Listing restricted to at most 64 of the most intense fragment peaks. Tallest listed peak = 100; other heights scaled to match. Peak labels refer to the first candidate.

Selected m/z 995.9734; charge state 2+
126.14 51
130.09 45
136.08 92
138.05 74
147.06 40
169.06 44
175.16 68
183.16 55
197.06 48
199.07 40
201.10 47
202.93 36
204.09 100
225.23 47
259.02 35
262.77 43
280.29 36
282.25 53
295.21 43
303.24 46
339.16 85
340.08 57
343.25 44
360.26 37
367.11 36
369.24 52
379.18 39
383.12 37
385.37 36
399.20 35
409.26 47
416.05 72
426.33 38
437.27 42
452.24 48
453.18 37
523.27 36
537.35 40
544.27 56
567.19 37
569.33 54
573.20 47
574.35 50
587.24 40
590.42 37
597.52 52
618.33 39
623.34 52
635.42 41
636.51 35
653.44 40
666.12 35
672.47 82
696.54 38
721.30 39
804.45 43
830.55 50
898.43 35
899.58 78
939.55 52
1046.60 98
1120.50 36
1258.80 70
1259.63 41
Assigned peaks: {"y1": 175.16, "y2": 303.24, "y4": 544.27, "y5": 672.47, "y7": 899.58, "y8": 1046.60, "y10": 1258.80, "b2": 225.23, "b3": 339.16, "b4": 452.24, "b7": 830.55, "b6-H3PO4": 635.42, "a2": 197.06, "y10 iso1": 1259.63}
ID: (-17.03)-QLNLS(+79.97)NPDFNIQQLQR
ID confidence: almost certain
Lower-ranked matches: none found
Molecular formula: C83H132N25O30P; Calculated mass: 1989.9310 Da; Protein: Synaptotagmin-9 (Syt9, Q9R0N9); Position in protein: 173-188; Protein's organism: Mus musculus; Observed mass: 1989.932 Da; Order not shown by the fragments: Q1-L2, S5-N6, N10-I11, Q13-L14

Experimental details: Derived from Mus musculus. The instrument used was Orbitrap Fusion Lumos. Fragment masses are of low resolution, good to about 0.5 m/z.